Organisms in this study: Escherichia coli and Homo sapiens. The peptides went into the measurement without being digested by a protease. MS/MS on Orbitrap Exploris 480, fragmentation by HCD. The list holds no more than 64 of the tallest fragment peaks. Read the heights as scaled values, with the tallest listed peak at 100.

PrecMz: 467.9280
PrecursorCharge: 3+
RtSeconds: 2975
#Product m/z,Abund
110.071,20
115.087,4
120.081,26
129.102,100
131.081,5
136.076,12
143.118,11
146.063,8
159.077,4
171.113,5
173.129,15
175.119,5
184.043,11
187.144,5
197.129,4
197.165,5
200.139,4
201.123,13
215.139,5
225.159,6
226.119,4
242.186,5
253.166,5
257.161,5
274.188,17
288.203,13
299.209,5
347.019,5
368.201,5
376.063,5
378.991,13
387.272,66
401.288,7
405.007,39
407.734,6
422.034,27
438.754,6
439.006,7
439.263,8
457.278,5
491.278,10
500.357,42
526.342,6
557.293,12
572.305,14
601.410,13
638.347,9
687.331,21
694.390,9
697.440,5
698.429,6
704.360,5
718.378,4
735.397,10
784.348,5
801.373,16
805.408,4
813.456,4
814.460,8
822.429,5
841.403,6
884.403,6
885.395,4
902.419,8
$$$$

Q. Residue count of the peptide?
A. It has 13 residues.

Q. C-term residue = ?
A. Valine, written V.

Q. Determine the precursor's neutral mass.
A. (m/z − 1.00728) × 3 = 1400.762 Da.

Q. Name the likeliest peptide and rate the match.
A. {"KGLGTDDNTLIRV": "confident, 99%"}

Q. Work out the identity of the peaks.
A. 274.188 (y2 +RV), 387.272 (y3 +I), 500.357 (y4 +L), 601.410 (y5 +T), 299.209 (b3 +KGL), 457.278 (b5 +GT), 572.305 (b6 +D), 687.331 (b7 +D), 801.373 (b8 +N), 902.419 (b9 +T), 257.161 (y2-17), 697.440 (y6-18), 439.263 (b5-18), 784.348 (b8-17), 885.395 (b9-17)

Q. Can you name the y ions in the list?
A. y2, y3, y4 and y5.